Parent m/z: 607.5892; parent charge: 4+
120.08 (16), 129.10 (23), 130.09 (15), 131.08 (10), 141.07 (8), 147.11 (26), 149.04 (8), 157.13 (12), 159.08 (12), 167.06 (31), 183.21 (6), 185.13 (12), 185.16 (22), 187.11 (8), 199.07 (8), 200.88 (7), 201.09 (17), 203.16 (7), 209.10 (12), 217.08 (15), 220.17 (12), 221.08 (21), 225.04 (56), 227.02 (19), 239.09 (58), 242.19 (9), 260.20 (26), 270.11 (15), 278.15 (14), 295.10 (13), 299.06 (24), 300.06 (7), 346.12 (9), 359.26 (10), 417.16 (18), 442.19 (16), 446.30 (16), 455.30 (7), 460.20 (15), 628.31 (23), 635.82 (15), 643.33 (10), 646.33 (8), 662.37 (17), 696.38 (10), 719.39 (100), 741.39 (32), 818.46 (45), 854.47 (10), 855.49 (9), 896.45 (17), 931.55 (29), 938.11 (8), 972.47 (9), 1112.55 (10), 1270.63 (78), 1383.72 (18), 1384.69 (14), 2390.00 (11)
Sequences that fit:
1. ASEEIIRDGIADIILVGSESVIK (0.99)
Formula: C106H183N27O37
Monoisotopic mass: 2426.3268 Da
Precursor error: +0.4 ppm
Bond coverage: 13 of 22
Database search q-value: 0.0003
What each peak is: 147.11 = y1; 260.20 = y2; 359.26 = y3; 446.30 = y4; 662.37 = y6; 719.39 = y7; 818.46 = y8; 931.55 = y9; 159.08 = b2; 417.16 = b4; 643.33 = b6; 1270.63 = b12; 635.82 = b12++; 1383.72 = b13; 129.10 = y1-H2O; 130.09 = y1-NH3; 141.07 = b2-H2O; 270.11 = b3-H2O; 896.45 = b8-H2O; 131.08 = a2; 157.13 = IA-CO internal; 185.13 = IA internal; 187.11 = SV internal; 199.07 = SE-H2O internal; 217.08 = SE internal; 346.12 = SEE internal

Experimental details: A chain-elongating enrichment culture dominated by Clostridium kluyveri was grown in batch bioreactors with ethanol as the only substrate (or with added acetate or butyrate) to test whether the catabolic stoichiometry shifts, for example to direct ethanol-to-hexanoate conversion. Whole-cell shotgun proteomics compared biomass from the inoculum with samples taken at the start of later metabolic phases of the ethanol-only batch, each injected in technical replicate. Sample details: organism: Clostridium kluyveri-dominated enrichment culture; material: cell pellet; medium: mineral medium. Protein cleavage by trypsin. Mass spectrometer: Q Exactive. Fragmentation method: HCD.